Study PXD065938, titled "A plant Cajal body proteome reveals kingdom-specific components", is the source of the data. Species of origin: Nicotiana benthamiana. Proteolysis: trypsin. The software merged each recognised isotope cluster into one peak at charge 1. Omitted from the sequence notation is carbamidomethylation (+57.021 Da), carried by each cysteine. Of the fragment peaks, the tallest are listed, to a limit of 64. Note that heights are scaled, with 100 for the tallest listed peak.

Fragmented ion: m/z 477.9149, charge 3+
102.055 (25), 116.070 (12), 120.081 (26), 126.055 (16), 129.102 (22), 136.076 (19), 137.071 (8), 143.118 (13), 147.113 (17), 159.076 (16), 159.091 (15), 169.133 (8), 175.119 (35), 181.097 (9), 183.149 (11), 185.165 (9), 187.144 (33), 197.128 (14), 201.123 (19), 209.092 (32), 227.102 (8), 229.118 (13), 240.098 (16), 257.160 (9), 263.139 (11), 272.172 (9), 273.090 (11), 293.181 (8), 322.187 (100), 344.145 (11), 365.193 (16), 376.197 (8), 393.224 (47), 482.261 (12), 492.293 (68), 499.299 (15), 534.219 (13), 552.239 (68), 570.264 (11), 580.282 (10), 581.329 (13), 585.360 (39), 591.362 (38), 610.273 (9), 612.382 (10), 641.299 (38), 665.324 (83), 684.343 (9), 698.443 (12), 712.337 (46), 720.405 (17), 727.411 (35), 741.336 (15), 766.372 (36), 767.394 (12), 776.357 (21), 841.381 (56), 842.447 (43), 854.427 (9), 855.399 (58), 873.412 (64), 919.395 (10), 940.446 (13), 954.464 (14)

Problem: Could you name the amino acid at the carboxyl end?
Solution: Residue: arginine (R).

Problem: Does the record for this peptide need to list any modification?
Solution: Yes. What should be reported: deamidation on N1.

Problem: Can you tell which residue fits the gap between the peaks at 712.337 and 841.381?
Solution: For a gap of 129.044, the match is glutamate (E), with residue mass 129.043.

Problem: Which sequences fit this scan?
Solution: N[Deamidated]GRPSGAAEVVFAR
Reliability: 95%

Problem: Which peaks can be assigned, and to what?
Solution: 102.055 is Imm-E | 120.081 is Imm-F | 175.119 is y(1)+ | 376.197 is y(3)-NH3+ | 393.224 is y(3)+ | 492.293 is y(4)+ | 570.264 is b(6)+ | 591.362 is y(5)+ | 641.299 is b(7)+ | 684.343 is a(8)+ | 712.337 is b(8)+ | 720.405 is y(6)+ | 841.381 is b(9)+ | 940.446 is b(10)+

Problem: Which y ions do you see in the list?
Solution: y1, y3, y4, y5 and y6.

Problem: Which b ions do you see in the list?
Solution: b6, b7, b8, b9 and b10.

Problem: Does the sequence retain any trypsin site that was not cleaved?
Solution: None present.

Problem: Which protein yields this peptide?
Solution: THO complex subunit 4D-like (LOC104238622, A0A1U7XNZ1, Nicotiana sylvestris), residues 133 to 146 (not unique: other genes encoding it, 3).